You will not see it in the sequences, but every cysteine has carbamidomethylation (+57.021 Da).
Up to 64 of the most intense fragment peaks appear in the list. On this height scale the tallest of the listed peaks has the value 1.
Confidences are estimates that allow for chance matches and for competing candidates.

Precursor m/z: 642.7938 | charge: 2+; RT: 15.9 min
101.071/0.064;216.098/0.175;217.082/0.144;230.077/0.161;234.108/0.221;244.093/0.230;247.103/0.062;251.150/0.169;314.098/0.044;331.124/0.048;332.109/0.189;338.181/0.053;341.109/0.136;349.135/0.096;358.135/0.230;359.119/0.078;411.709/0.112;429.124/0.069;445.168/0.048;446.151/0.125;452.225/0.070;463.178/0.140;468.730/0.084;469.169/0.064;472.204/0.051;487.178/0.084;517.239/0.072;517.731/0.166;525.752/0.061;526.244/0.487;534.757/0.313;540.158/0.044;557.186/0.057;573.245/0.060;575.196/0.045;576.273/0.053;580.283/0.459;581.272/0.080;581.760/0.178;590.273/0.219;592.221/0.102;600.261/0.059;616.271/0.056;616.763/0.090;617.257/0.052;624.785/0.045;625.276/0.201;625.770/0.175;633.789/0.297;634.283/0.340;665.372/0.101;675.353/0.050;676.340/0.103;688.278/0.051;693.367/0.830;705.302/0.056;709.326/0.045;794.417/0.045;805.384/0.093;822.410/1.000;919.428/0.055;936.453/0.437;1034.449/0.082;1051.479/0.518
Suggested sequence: IHSNQLENDQS [0.99]
Mods: none
Elemental formula: C51H81N17O22
Calculated monoisotopic mass: 1283.5742 Da
Share of listed intensity explained: 84%
Assigned peaks:
822.41 b7
693.37 b6
1051.48 b9
526.24 b9++
580.28 b5
936.45 b8
634.28 p-NH3++
633.79 p-H2O++
358.14 int. NDQ
244.09 int. EN
234.11 y2
590.27 b10++
332.11 y3-NH3
581.76 b10-NH3++
216.10 y2-H2O
251.15 b2
517.73 b9-NH3++
230.08 int. ND
217.08 y2-NH3
463.18 y4
341.11 int. END-H2O
446.15 y4-NH3
411.71 b7++
676.34 b6-NH3
592.22 y5
665.37 a6
349.14 y3
805.38 b7-NH3
468.73 b8++
487.18 int. ENDQ
581.27 b10-H2O++
359.12 int. END
517.24 b9-H2O++
452.23 b4
101.07 immonium Q
705.30 y6
919.43 b8-NH3
338.18 b3
472.20 int. LEND
688.28 y6-NH3
675.35 b6-H2O
445.17 y4-H2O
331.12 y3-H2O
575.20 y5-NH3
794.42 a7

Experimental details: Recorded for this sample: run type: standard. Peptide fragmentation: HCD. Sample: chemically synthesised peptides.